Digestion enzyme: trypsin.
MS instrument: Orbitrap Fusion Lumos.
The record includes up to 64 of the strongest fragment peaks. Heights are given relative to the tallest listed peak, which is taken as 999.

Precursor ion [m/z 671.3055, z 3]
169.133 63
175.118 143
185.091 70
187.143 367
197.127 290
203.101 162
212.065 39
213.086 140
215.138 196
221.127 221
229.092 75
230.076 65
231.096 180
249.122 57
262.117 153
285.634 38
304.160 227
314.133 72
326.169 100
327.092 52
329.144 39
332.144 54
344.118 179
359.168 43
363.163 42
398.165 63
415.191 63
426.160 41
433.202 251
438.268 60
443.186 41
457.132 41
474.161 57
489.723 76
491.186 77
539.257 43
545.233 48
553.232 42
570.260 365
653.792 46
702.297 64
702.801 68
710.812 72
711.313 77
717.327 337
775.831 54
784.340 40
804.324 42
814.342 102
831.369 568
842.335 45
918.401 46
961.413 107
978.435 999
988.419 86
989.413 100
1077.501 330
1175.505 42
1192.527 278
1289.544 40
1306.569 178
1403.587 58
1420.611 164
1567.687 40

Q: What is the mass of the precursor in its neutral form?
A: 2010.895 Da. Working: subtract the proton mass 1.00728 from the m/z, then multiply by 3.

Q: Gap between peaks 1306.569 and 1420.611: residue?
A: Spacing 114.042 -> asparagine (N), residue mass 114.043.

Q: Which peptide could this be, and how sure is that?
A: LTETFNNDVFNFHEER - almost certain

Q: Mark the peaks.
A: 978.44 [y(7)] | 831.37 [y(6)] | 187.14 [a(2)] | 570.26 [y(4)] | 717.33 [y(5)] | 1077.50 [y(8)] | 197.13 [b(2)-H2O] | 1192.53 [y(9)] | 433.20 [y(3)] | 304.16 [y(2)] | 221.13 [int. TF-CO] | 215.14 [b(2)] | 231.10 [int. TE] | 344.12 [int. NND] | 1306.57 [y(10)] | 1420.61 [y(11)] | 203.10 [int. TE-CO] | 262.12 [int. FN] | 175.12 [y(1)] | 213.09 [int. TE-H2O] | 961.41 [y(7)-NH3] | 814.34 [y(6)-NH3] | 326.17 [b(3)-H2O] | 491.19 [int. FNND] | 711.31 [y(11) 2+ iso1] | 489.72 [y(7) 2+] | 229.09 [int. NN] | 314.13 [int. TET-H2O] | 710.81 [y(11) 2+] | 702.80 [y(11)-NH3 2+ iso1] | 230.08 [int. ND] | 702.30 [y(11)-NH3 2+] | 415.19 [y(3)-H2O] | 1403.59 [y(11)-NH3] | 249.12 [int. TF] | 332.14 [int. TET] | 775.83 [y(12)-NH3 2+] | 653.79 [y(10) 2+] | 359.17 [y(5) 2+] | 539.26 [y(8) 2+] | 363.16 [int. TFN] | 1175.51 [y(9)-NH3] | 553.23 [y(4)-NH3] | 443.19 [int. NNDV] | 1289.54 [y(10)-NH3] | 784.34 [y(12) 2+] | 1567.69 [y(12)] | 329.14 [int. NDV] | 285.63 [y(4) 2+]

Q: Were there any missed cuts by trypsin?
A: None.

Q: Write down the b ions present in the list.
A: b2.